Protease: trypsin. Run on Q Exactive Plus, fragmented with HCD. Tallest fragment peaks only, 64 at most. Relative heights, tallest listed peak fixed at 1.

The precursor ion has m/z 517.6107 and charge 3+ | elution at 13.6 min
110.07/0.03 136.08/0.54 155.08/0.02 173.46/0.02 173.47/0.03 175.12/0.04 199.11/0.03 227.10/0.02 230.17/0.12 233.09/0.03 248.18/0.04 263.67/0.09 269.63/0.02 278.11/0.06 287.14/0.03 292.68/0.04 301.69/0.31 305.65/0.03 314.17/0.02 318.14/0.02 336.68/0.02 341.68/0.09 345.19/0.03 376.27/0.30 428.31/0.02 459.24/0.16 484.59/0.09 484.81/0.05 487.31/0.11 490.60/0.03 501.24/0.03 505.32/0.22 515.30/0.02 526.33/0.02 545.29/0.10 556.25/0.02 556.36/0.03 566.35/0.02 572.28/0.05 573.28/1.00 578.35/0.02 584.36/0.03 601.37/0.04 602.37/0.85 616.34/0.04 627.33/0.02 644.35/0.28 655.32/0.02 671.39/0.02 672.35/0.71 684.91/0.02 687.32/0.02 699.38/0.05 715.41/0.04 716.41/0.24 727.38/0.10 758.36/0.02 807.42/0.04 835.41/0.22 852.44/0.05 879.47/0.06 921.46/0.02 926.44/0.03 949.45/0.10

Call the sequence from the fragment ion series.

The 3+ precursor at m/z 517.6107 corresponds to a neutral mass of 1549.810 Da.

From the C-terminus, the y series, with water plus one proton (19.018) as its origin:
y1 376.27: +357.25 = K(+229.16)
y2 505.32: +129.05 = E
y3 602.37: +97.05 = P
y4 716.41: +114.04 = N
y5 879.47: +163.06 = Y
MH+ - last y ion: 671.35 = residues not identified by this step

Beginning at a proton (1.007), read the b ions from the N-terminus:
b1 345.19: +344.18 = D with the terminal +229.16
b2 459.24: +114.05 = N
b3 573.28: +114.04 = N
b4 672.35: +99.07 = V
b5 835.41: +163.06 = Y
b6 949.45: +114.04 = N
From the final b ion to the whole peptide (MH+ minus water): 583.36 = residues not identified by this step

Answer: the peptide is [TMT6plex]-DNNVYNPEK[TMT6plex], with calculated mass 1549.814 Da.

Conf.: 0.99
Annotated peaks: y1 376.27 | y2 505.32 | y3 602.37 | y3(2+) 301.69 | y4 716.41 | y5 879.47 | b1 345.19 | b2 459.24 | b3 573.28 | b4 672.35 | b5 835.41 | b6 949.45 | y2-H2O 487.31 | y3-H2O 584.36 | y3-H2O(2+) 292.68 | y4-NH3 699.38 | b3-NH3 556.25 | b4-NH3 655.32 | a3 545.29 | a4 644.35 | a5 807.42 | a6 921.46 | internal PE-CO 199.11 | internal PE 227.10 | internal YN 278.11 | immonium Y 136.08 | intact tag 230.17